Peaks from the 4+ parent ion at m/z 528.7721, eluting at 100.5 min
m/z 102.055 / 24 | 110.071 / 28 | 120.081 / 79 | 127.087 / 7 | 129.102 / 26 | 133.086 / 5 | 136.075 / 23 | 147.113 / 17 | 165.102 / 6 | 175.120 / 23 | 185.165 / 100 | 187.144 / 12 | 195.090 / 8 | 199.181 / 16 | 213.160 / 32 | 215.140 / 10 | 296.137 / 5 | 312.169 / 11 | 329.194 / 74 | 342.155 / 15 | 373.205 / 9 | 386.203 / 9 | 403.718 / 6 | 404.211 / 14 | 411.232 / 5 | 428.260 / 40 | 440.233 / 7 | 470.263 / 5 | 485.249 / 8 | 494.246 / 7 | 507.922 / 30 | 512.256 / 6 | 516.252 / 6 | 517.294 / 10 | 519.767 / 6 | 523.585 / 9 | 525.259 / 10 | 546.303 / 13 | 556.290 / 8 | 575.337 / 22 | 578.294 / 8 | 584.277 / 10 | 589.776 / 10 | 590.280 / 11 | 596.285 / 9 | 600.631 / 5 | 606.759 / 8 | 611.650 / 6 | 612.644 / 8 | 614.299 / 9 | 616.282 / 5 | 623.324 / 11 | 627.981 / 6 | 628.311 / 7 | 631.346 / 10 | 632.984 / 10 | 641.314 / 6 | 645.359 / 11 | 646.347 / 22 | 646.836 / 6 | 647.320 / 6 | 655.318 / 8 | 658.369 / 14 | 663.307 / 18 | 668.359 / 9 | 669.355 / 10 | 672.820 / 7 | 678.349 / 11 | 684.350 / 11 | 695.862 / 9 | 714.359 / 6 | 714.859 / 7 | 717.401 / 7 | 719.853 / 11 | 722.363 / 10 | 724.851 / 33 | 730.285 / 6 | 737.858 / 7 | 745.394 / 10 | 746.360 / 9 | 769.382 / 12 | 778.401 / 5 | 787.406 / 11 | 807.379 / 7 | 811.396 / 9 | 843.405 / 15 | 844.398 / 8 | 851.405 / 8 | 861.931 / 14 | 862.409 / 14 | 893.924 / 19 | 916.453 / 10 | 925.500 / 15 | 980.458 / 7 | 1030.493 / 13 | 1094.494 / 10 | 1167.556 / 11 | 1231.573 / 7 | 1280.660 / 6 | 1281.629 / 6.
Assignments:
| m/z | ion |
|---|---|
| 102.055 | Imm-E |
| 110.071 | Imm-H |
| 120.081 | Imm-F |
| 165.102 | y(3)++ |
| 175.120 | y(1) |
| 185.165 | a(2) |
| 187.144 | LT-CO internal |
| 195.090 | GH internal |
| 213.160 | b(2) |
| 215.140 | LT internal |
| 296.137 | TGH internal |
| 312.169 | y(3)-NH3 |
| 329.194 | y(3) |
| 411.232 | y(4)-NH3 |
| 428.260 | y(4) |
| 575.337 | y(5) |
| 596.285 | y(15)+++ |
| 614.299 | b(16)+++ |
| 616.282 | y(10)++ |
| 631.346 | b(11)++ |
| 658.369 | y(6)-CH4SO |
| 672.820 | y(11)++ |
| 695.862 | b(12)++ |
| 714.359 | y(12)-CH4SO++ |
| 714.859 | y(12)-CH4SO++ iso1 |
| 722.363 | y(6) |
| 746.360 | y(12)++ |
| 769.382 | b(13)++ |
| 811.396 | y(14)-CH4SO++ |
| 843.405 | y(14)++ |
| 851.405 | y(7) |
| 861.931 | y(15)-CH4SO++ |
| 893.924 | y(15)++ |
| 916.453 | y(8)-CH4SO |
| 980.458 | y(8) |
| 1030.493 | y(9)-CH4SO |
| 1094.494 | y(9) |
| 1167.556 | y(10)-CH4SO |
| 1231.573 | y(10) |
Ranked matches:
1) VILTGHFLHNEEM[Oxidation]FVGPR | firm, 99%
Mods: oxidation on M13
Formula: C96H146N26O26S
Precursor error: -1.4 ppm
Bonds covered: 15 of 17
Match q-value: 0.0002
Protein's organism: Saccharomyces cerevisiae
Order taken from the database: V1-I2, G5-H6

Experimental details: The specimen is from Saccharomyces cerevisiae. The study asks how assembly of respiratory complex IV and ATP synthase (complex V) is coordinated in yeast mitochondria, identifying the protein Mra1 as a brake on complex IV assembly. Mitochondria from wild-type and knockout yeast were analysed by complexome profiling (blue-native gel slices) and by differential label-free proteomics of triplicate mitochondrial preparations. Experimental condition: material: mitochondria. The proteins were cleaved with trypsin. Mass spectrometer used: Orbitrap Exploris 480.